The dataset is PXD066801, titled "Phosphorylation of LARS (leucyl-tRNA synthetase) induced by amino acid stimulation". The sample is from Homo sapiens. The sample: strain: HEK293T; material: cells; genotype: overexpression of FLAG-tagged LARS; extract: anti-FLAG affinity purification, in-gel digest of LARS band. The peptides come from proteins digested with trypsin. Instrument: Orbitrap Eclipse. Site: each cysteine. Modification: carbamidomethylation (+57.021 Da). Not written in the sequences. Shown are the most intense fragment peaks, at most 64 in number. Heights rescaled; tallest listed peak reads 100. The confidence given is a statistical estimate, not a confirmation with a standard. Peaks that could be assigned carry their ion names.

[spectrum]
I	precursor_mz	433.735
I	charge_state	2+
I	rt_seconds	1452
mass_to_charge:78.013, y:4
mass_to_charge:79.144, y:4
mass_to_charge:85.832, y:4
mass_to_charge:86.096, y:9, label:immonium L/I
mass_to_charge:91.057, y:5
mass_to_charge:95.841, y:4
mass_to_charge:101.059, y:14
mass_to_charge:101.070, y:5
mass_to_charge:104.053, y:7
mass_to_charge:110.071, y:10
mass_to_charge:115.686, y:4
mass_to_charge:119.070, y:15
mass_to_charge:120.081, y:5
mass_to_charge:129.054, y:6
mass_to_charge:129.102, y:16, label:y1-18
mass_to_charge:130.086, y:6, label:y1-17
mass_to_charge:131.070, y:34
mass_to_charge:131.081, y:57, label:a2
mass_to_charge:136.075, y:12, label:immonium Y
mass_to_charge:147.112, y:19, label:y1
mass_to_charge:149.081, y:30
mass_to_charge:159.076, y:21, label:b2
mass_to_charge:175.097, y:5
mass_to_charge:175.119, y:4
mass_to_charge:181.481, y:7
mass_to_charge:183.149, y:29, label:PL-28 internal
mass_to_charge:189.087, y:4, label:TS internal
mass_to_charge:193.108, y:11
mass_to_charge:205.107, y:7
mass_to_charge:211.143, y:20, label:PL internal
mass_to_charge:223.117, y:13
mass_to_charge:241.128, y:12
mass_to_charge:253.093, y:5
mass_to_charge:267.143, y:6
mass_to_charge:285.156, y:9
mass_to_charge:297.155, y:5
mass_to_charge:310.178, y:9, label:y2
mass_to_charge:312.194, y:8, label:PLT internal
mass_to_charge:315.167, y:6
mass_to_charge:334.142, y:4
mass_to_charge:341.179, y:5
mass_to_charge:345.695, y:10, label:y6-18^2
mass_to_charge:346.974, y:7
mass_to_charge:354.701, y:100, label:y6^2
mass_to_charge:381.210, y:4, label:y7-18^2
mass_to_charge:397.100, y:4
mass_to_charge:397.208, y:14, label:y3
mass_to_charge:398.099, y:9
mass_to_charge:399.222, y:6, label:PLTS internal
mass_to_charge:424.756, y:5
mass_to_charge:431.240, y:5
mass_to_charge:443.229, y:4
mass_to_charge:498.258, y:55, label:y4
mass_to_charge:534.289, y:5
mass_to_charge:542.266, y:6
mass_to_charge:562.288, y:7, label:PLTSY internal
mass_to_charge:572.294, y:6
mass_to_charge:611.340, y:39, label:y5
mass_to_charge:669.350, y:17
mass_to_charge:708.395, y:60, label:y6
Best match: SAPLTSYK (prob. 99%)
Calculated monoisotopic mass: 865.4545 Da
Explained intensity: 61%
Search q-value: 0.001
Protein match: Leucine--tRNA ligase, cytoplasmic (LARS1, Q9P2J5)
Protein positions: 363-370
Measured neutral mass: 865.455 Da